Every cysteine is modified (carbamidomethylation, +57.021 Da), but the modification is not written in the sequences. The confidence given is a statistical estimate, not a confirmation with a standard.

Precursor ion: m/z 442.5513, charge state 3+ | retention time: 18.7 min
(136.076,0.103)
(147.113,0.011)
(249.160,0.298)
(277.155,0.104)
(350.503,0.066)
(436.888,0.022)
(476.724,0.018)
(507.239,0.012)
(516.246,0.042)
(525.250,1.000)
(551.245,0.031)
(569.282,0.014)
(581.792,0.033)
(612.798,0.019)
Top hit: YLPSTDKQMDK, 0.90
PTMs: none; Molecular formula: C57H92N14O20S; Calculated mass: 1324.6333 Da; Share of listed intensity explained: 94%; Observed mass: 1324.632 Da
Explained peaks:
(136.076,0.103) immonium Y
(147.113,0.011) y1
(249.160,0.298) a2
(277.155,0.104) b2
(350.503,0.066) y9^3
(436.888,0.022) unknown
(476.724,0.018) y8^2
(507.239,0.012) unknown
(516.246,0.042) y9-H2O^2
(525.250,1.000) y9^2
(551.245,0.031) unknown
(569.282,0.014) unknown
(581.792,0.033) y10^2
(612.798,0.019) unknown

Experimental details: Ions fragmented via HCD. These are synthetic peptides, not a digest.